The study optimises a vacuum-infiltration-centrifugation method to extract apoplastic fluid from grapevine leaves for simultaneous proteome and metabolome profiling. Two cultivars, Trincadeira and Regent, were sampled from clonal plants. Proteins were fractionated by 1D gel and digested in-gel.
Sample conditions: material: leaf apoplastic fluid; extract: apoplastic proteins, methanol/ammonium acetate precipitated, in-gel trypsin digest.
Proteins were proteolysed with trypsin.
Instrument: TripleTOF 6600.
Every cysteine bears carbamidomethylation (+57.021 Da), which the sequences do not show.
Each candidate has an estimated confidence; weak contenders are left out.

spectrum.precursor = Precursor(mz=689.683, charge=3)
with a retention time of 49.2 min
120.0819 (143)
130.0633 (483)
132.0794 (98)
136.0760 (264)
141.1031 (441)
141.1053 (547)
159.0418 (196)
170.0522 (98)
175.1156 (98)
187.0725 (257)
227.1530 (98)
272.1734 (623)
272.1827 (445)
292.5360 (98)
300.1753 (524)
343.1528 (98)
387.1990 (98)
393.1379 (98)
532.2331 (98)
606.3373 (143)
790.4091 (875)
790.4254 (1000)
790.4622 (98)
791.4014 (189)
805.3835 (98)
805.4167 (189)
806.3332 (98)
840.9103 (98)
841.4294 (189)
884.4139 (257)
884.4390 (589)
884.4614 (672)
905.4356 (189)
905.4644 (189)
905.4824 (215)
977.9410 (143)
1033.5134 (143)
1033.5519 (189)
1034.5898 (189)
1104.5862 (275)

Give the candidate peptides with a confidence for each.
LWSAYDNLAKDPSQVFGR (prob. 99%)

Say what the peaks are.
790.4254,y7
272.1734,a2
884.4390,y16^2
300.1753,b2
1104.5862,y10
136.0760,immonium Y
805.4167,y14^2
905.4356,y8
1033.5519,y9
120.0819,immonium F
606.3373,y5
175.1156,y1
387.1990,b3
393.1379,int. YDN
840.9103,y15^2

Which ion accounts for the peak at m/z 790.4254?
The peak at m/z 790.4254 belongs to y7, i.e. the last 7 residues (PSQVFGR), charge 1+.